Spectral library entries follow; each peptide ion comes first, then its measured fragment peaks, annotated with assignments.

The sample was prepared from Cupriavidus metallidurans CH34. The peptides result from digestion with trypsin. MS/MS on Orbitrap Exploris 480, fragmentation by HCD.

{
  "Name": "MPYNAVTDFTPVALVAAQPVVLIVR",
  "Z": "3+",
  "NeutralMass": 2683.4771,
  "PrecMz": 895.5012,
  "peaks": [[1407.6566, 9, "b13+"], [1348.8492, 9, "y13+"], [1278.8405, 7], [1164.7556, 27, "y11+"], [1140.5000, 34, "b10+"], [1124.4950, 16], [1123.4773, 26, "b10-NH3+"], [1122.4915, 32, "b10-H2O+"], [1100.5121, 7], [1065.6797, 64, "y10+"], [1039.4564, 9, "b9+"], [994.6423, 52, "y9+"], [964.4655, 6], [924.6167, 17], [923.6010, 33, "y8+"], [899.4995, 7], [892.3956, 14, "b8+"], [800.4116, 10], [795.5445, 100, "y7+"], [732.3631, 7], [704.8376, 13], [704.3345, 11], [687.3303, 11], [676.3160, 11, "b6+"], [668.8181, 18], [619.2849, 12], [610.7756, 18], [610.2806, 10], [570.7497, 14], [561.7475, 18], [446.2008, 7, "int. PYNA"], [387.2728, 7, "y3+"], [381.2504, 8, "int. PVAL"], [338.1832, 21], [296.1969, 7, "int. PVV"], [274.1878, 7, "y2+"], [268.1652, 45, "int. PVA"], [197.1285, 33, "int. PV"], [185.1655, 8], [185.1284, 11, "int. AL"]]
}
Probability: 0.98

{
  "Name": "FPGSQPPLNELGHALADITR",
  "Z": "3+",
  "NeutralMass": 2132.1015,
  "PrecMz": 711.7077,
  "peaks": [[1690.3918, 8], [1630.8043, 7], [1228.6361, 9], [1066.6031, 9, "y10+"], [954.5099, 12], [953.5197, 31, "y9+"], [864.9598, 8], [808.9409, 100, "y15++"], [800.9288, 9], [760.4250, 23, "y14++"], [759.4370, 33, "y7+"], [688.3953, 16, "y6+"], [630.2238, 7], [575.3205, 10, "y5+"], [523.2840, 10], [504.2754, 9, "y4+"], [406.2029, 7], [389.2508, 13, "y3+"], [370.1721, 17, "int. PGSQ"], [352.1597, 12], [302.1512, 9, "b3+"], [245.1277, 11, "b2+"], [242.1143, 15, "int. PGS"], [241.1270, 7], [217.1339, 17, "a2+"], [176.0837, 8], [175.1194, 13, "y1+"], [167.0932, 8], [163.6470, 6], [155.0818, 13, "int. PG"]]
}
Probability: 0.99

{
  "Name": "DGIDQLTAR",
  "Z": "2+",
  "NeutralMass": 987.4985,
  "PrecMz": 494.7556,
  "peaks": [[876.4223, 7], [805.3897, 10], [803.4137, 24], [703.3727, 54, "y6+"], [688.3842, 12], [619.3210, 8], [588.3511, 22, "y5+"], [576.3150, 6], [573.3633, 8], [571.3245, 8, "y5-NH3+"], [544.2243, 9], [490.2774, 8], [473.1848, 7], [460.2816, 23], [429.2028, 5], [347.2042, 12, "y3+"], [344.1448, 9], [331.2341, 12], [314.1730, 7], [260.1964, 8], [244.0924, 7], [229.1206, 10], [215.1387, 6], [201.1236, 10], [187.0713, 31], [185.1278, 15], [175.1191, 23, "y1+"], [173.1282, 8], [173.0556, 7, "b2+"], [159.0762, 100], [158.0927, 6, "y1-NH3+"], [157.1337, 15], [147.1126, 29], [143.1184, 7], [141.0658, 14], [136.0755, 14], [130.0858, 16], [129.1019, 17], [120.0809, 11], [110.0708, 16]]
}
Probability: 0.99

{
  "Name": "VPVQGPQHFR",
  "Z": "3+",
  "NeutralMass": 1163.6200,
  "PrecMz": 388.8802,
  "peaks": [[968.5100, 10, "y8+"], [869.4346, 33, "y7+"], [852.4165, 10, "y7-NH3+"], [741.3775, 66, "y6+"], [724.3518, 9, "y6-NH3+"], [684.3619, 19, "y5+"], [624.3138, 8], [587.3089, 9, "y4+"], [584.2808, 12], [570.2792, 12, "y4-NH3+"], [496.2517, 13], [484.7545, 12, "y8++"], [467.2314, 8], [459.2466, 37, "y3+"], [426.7101, 69, "y7-NH3++"], [426.2169, 44], [418.1958, 15], [371.1938, 26, "y6++"], [361.1884, 12], [355.8587, 13, "y9+++"], [345.1940, 8], [343.1805, 8], [342.6829, 13, "y5++"], [322.1860, 25, "y2+"], [283.1397, 9, "int. QGP"], [274.1872, 49], [230.1268, 12, "y3++"], [228.1353, 13, "int. VQ"], [198.1252, 9], [197.1281, 35, "b2+"], [175.1185, 52, "y1+"], [169.1333, 100, "a2+"], [158.0924, 10, "y1-NH3+"], [157.1342, 7], [155.0813, 11, "int. GP"], [147.1127, 14], [136.0758, 18], [130.0862, 10], [129.1020, 68], [127.0871, 18, "int. GP-CO"]]
}
Probability: 0.99